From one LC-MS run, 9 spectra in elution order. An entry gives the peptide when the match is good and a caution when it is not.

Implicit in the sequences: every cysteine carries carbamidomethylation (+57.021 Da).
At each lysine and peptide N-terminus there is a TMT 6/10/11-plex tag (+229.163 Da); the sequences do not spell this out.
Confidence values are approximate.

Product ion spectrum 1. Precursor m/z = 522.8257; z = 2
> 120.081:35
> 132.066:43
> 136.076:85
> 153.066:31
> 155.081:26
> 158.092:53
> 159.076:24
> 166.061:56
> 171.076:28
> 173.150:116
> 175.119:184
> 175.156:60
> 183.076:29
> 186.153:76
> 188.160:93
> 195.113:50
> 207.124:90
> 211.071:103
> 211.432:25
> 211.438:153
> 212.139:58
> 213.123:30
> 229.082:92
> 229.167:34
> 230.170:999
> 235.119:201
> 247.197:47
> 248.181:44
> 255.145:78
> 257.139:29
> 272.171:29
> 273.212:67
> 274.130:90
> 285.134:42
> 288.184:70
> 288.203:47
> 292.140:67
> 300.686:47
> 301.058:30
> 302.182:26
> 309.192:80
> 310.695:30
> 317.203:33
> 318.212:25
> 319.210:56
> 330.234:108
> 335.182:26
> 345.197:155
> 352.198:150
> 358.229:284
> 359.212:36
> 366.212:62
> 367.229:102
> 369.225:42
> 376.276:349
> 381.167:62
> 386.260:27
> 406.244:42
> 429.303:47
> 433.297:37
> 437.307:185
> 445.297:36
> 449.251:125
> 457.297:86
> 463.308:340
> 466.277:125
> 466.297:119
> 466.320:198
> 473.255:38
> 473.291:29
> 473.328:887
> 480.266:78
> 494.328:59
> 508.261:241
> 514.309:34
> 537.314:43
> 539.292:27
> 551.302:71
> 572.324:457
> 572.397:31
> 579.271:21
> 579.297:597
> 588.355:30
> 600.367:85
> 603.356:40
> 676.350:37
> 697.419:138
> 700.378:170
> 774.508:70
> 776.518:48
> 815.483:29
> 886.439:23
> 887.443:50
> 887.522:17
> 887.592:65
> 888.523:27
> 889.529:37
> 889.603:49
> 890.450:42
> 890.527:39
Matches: none found
A peptide near this m/z would explain some peaks: DYAPPPR (2+), giving y1 175.119, y2 272.171, y3 369.225, y4 466.277, b2 508.261, y5 537.314, b3 579.297, b4 676.350, y6 700.378

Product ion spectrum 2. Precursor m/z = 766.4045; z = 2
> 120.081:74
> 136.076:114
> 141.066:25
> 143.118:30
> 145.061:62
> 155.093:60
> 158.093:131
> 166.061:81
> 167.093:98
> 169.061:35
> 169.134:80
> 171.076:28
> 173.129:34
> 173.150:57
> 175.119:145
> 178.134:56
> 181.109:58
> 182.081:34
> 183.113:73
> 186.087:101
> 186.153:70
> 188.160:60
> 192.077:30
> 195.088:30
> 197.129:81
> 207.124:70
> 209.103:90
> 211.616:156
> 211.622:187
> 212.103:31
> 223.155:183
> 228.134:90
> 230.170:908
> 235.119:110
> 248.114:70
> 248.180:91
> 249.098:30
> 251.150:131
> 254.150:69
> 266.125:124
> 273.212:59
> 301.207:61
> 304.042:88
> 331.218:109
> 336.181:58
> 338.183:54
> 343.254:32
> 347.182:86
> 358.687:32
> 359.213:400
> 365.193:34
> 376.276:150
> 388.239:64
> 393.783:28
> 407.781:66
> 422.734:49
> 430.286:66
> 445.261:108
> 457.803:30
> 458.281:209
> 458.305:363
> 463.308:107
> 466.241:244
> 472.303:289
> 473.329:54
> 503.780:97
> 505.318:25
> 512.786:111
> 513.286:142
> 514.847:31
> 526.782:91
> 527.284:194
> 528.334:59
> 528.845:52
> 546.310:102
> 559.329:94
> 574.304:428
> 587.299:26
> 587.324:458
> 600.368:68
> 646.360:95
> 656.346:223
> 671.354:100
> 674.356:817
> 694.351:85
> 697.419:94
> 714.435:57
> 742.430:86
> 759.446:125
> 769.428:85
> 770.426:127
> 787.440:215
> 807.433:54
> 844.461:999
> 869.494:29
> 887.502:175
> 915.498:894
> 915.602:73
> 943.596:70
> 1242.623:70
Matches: unidentified

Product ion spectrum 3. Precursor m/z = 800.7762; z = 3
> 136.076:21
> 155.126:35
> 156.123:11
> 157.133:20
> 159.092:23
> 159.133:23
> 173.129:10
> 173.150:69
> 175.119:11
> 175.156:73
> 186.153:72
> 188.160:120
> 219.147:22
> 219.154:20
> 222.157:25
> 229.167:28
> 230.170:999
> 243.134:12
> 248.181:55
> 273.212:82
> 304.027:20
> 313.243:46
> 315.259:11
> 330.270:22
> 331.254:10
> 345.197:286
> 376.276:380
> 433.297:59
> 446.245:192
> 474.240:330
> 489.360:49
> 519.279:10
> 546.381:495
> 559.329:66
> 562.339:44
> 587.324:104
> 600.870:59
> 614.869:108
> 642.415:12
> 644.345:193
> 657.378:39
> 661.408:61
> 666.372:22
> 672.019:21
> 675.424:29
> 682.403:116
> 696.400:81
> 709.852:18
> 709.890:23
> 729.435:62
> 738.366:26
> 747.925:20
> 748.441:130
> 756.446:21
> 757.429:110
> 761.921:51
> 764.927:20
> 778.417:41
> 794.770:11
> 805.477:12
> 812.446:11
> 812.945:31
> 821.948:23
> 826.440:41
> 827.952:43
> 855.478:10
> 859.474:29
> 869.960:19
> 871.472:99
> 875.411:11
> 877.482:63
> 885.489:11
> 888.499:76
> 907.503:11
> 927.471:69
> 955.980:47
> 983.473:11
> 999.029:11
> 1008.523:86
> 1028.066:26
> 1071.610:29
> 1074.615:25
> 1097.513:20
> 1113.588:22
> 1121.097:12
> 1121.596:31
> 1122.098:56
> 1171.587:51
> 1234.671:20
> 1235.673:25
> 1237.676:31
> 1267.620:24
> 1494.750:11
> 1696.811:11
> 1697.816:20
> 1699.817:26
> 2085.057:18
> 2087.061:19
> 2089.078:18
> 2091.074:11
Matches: no peptide assigned

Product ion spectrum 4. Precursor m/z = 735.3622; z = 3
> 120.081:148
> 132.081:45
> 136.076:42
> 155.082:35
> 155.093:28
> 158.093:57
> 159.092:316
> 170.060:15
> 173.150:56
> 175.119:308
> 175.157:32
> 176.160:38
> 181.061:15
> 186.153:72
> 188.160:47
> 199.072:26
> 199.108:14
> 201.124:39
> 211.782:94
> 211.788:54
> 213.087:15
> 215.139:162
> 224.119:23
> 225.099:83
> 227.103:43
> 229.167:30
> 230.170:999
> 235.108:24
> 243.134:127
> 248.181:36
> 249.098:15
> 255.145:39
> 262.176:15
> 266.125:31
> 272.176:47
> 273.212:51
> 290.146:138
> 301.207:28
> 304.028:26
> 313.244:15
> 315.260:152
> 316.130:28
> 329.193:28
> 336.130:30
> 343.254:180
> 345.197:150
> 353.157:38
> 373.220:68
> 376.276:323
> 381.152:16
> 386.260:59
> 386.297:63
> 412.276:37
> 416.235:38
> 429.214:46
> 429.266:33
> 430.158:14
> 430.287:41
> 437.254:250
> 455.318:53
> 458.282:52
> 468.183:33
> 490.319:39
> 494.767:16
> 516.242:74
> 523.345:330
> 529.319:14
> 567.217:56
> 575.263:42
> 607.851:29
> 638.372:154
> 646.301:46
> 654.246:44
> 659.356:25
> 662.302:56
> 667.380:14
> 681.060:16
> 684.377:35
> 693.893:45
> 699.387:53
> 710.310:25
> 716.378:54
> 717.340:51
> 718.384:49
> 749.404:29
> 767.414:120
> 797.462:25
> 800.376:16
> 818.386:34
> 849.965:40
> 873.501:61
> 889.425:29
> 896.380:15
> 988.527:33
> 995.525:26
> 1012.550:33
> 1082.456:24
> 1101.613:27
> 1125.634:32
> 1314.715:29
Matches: unassigned

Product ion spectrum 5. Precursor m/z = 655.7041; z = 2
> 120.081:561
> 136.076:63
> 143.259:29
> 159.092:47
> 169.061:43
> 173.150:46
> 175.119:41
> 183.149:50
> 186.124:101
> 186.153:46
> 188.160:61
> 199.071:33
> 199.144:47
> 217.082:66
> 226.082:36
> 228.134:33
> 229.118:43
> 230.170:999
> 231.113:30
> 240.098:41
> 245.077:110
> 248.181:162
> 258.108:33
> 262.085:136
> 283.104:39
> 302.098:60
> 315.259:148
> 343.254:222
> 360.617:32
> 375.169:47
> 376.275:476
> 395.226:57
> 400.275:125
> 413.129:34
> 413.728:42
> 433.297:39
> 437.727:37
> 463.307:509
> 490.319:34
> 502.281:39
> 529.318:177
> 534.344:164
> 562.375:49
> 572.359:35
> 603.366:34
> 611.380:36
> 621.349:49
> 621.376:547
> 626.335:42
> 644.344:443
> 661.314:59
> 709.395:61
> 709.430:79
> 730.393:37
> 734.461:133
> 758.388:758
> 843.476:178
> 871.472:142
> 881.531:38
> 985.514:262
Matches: unknown

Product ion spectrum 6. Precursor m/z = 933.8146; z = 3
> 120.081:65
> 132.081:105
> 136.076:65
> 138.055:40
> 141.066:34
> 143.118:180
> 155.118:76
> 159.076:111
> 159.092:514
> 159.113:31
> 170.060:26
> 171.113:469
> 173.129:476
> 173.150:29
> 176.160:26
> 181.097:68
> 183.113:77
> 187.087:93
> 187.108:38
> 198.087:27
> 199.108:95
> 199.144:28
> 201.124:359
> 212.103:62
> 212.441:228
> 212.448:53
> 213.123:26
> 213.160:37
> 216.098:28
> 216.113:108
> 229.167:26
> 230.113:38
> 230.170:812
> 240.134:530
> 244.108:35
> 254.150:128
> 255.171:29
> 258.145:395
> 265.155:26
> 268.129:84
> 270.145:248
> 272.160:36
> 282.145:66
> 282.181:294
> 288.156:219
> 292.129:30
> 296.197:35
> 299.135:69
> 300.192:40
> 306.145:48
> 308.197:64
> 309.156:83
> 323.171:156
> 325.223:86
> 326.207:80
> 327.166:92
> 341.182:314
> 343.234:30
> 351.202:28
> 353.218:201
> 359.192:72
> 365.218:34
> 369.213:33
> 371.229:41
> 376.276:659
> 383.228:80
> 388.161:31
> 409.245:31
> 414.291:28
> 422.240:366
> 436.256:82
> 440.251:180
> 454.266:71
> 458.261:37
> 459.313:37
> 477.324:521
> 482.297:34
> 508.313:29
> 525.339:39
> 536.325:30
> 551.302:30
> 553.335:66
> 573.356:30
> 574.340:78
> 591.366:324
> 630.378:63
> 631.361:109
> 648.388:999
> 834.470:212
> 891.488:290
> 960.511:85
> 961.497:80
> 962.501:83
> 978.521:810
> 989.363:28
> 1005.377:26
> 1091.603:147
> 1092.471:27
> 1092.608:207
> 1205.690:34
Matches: no confident match

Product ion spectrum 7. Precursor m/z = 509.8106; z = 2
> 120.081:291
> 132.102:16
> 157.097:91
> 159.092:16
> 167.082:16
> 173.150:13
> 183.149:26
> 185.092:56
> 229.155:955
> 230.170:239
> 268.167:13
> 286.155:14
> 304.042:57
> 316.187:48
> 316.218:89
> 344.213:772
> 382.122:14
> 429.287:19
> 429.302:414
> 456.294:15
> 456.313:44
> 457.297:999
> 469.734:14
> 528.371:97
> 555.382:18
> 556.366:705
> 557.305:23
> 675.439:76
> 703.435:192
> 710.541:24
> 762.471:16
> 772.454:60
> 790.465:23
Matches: no peptide assigned

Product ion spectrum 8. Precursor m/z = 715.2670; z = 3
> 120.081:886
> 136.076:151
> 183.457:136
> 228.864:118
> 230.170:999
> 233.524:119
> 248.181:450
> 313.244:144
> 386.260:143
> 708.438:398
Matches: unidentified

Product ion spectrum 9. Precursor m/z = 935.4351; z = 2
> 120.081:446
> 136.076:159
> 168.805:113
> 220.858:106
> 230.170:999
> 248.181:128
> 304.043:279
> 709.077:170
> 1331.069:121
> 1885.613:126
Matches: none found

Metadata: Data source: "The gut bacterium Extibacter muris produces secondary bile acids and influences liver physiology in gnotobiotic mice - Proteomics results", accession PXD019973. Material from Mus musculus was analysed. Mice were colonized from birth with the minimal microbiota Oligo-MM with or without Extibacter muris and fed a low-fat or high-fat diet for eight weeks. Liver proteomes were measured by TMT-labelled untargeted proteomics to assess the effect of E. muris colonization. Sample conditions: material: liver. The digesting enzyme was trypsin. These spectra were measured on Q Exactive HF.